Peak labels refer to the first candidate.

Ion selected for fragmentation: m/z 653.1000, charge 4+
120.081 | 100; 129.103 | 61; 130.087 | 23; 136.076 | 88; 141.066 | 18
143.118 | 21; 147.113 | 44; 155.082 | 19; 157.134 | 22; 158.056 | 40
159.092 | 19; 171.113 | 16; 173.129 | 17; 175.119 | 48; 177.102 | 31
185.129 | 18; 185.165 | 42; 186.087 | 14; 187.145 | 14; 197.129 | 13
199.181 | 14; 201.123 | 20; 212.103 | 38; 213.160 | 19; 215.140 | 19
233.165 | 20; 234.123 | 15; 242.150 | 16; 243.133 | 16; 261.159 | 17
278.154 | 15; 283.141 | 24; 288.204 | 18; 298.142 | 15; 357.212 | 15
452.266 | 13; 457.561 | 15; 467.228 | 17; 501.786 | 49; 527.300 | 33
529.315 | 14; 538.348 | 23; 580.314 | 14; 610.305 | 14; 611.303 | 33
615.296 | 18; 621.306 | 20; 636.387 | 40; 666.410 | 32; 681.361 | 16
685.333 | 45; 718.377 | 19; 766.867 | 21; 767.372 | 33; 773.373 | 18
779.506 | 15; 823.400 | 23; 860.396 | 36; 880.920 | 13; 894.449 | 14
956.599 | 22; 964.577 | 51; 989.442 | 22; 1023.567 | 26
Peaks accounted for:
  175.119 y1
  288.204 y2
  538.348 y4
  666.410 y5
  779.506 y6
  964.577 y8
  621.306 b11++
  685.333 b12++
  766.867 b13++
  823.400 b14++
  261.159 y4-NH3++
  298.142 internal-AEP
  136.076 imm. Y
  767.372 b13++ 13C
Proposed peptide: [+42.0106]-DAEPRPPHGELQYLGQIQHILR (90%)
Modifications: acetylation on the N-terminus; Elemental formula: C116H181N35O34; Calculated mass: 2608.3510 Da; Error: +7.6 ppm; Species: Homo sapiens; Neutral mass: 2608.371 Da

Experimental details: Taxon: Homo sapiens. Sample details: run type: fraction series; strain: HEK293; material: cells; dose: 250 µg peptide; fraction: 05. Cleaved with trypsin. The spectra were recorded with HCD fragmentation.